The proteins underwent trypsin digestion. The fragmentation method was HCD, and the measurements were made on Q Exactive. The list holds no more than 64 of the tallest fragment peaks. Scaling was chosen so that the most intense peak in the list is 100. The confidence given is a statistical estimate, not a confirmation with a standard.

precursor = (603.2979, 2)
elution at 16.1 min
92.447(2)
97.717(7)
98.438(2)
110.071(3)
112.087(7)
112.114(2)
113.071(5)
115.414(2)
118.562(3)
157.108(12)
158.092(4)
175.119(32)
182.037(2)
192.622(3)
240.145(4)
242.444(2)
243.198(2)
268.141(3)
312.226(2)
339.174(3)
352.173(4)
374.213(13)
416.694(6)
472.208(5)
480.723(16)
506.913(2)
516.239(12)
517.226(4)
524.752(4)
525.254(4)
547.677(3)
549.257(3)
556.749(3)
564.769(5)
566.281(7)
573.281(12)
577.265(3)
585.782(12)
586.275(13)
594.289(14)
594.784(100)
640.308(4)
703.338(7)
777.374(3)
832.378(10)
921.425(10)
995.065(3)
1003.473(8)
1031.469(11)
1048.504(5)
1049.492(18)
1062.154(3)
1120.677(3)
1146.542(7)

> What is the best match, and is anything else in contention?
RQGSHHEQAR (prob. 0.99)

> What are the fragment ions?
594.784 is prec-NH3(2+); 175.119 is y(1); 1049.492 is y(9); 480.723 is b(8)(2+); 594.289 is prec-H2O(2+); 374.213 is y(3); 516.239 is b(9)(2+); 157.108 is y(1)-H2O; 1031.469 is b(9); 832.378 is b(7); 921.425 is y(8); 566.281 is b(5); 703.338 is b(6); 112.087 is immonium R-NH3; 416.694 is b(7)(2+); 472.208 is b(8)-NH3(2+); 525.254 is y(9)(2+); 640.308 is y(5); 352.173 is b(6)(2+); 158.092 is y(1)-NH3; 777.374 is y(6); 268.141 is b(2)-NH3; 549.257 is b(5)-NH3; 110.071 is immonium H

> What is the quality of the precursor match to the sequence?
The error is +0.2 ppm relative to the theoretical m/z of 603.2978.